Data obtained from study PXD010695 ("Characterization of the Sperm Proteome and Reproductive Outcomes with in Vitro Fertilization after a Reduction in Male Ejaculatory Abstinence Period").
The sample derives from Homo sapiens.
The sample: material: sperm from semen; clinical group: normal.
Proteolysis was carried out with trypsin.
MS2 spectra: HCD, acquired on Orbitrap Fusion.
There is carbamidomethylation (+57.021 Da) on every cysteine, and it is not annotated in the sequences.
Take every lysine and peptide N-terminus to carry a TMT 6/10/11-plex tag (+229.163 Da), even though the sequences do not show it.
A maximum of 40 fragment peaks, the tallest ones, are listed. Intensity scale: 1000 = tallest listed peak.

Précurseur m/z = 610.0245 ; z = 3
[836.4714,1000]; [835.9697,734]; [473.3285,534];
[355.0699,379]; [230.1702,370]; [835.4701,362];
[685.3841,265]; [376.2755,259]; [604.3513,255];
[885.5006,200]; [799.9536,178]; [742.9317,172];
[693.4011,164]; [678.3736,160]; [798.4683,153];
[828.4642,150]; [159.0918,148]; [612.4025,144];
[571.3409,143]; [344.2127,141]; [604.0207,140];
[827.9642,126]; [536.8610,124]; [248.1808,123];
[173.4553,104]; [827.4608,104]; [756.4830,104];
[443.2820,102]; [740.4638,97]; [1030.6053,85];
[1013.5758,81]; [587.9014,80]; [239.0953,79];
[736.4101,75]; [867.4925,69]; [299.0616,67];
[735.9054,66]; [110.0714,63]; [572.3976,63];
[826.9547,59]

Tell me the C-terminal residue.
That is lysine (K).

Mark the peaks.
y1 at 376.2755 | y2 at 473.3285 | y6 at 1030.6053 | y9^2 at 693.4011 | y10^2 at 742.9317 | b1 at 344.2127 | b2 at 443.2820 | b3 at 571.3409 | b4 at 685.3841 | b5 at 798.4683 | b6 at 885.5006 | b9^2 at 678.3736 | y3-NH3 at 612.4025 | y4-NH3 at 740.4638 | y6-NH3 at 1013.5758 | b6-H2O at 867.4925 | prec-H2O^3 at 604.0207 | prec-NH3^3 at 604.3513 | W immonium at 159.0918 | cleaved tag at 230.1702

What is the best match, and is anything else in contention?
NVQNISWQRPK
ID confidence: almost certain, 99%

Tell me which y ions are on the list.
y1, y2, y6, y9 and y10.

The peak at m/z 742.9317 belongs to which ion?
Identity of m/z 742.9317: y10^2 - the last 10 residues (VQNISWQRPK), charge 2+.